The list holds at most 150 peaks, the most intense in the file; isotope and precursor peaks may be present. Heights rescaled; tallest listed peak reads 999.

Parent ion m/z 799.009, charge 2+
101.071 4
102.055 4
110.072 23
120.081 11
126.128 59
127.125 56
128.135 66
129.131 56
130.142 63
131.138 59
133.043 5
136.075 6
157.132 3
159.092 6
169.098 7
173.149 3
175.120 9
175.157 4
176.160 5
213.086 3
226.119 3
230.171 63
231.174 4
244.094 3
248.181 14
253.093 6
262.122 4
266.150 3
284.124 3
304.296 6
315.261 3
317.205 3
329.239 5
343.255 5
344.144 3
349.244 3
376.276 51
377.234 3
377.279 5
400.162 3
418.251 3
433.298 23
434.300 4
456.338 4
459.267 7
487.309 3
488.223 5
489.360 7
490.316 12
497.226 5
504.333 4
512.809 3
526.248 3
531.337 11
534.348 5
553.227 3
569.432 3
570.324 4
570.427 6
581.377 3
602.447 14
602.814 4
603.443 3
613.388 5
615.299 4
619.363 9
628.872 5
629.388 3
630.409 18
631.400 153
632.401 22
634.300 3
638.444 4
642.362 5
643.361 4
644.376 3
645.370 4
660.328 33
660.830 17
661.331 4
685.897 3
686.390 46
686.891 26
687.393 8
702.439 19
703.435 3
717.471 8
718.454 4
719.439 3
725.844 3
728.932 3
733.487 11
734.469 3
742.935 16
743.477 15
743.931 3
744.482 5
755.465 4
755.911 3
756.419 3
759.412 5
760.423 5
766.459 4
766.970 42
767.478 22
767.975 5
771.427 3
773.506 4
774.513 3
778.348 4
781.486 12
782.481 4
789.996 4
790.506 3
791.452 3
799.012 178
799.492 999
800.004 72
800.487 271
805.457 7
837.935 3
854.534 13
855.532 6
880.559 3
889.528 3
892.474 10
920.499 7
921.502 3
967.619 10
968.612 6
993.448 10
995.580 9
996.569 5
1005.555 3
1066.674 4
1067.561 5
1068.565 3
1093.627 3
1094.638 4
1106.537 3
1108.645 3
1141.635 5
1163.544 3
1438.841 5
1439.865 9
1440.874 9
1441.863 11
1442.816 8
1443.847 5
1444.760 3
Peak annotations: y1 +K(tmt) (376.276); y2 +L (489.360); y3 +L (602.447); y4 +D (717.471); y5 +H (854.534); y6 +L (967.619); y7 +V (1066.674); b1 +(tmt)-S (317.205); b2 +T (418.251); b3 +L (531.337); b4 +V (630.409); b5 +L (743.477); b6 +H (880.559); b7 +D (995.580); b8 +L (1108.645); y8-18^2 (581.377); precursor-18^2 (789.996); precursor^2 (799.012); H immonium (110.072); cleaved tag (230.171); reporter ion (126.128); reporter ion (127.125); reporter ion (128.135); reporter ion (129.131); reporter ion (130.142); reporter ion (131.138); cleaved tag isotope (231.174); y1 isotope (377.279); b5 isotope (744.482); y5 isotope (855.532)
Candidate: (tmt)-STLVLHDLLK(tmt), 0.99
Modifications: a TMT 6/10/11-plex tag on the N-terminus and a TMT 6/10/11-plex tag on K10
Chemical formula: C68[13C]8H131N15[15N]2O19
Matched intensity: 27%
Bond coverage: 9 of 9
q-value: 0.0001
Precursor neutral mass: 1596.003 Da
Order not fixed by the main ion series: none

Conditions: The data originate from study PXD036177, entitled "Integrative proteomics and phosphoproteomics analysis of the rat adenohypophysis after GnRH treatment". In terms of species, the sample is from Rattus norvegicus. The sample was digested using trypsin. These are HCD spectra acquired on Q Exactive HF.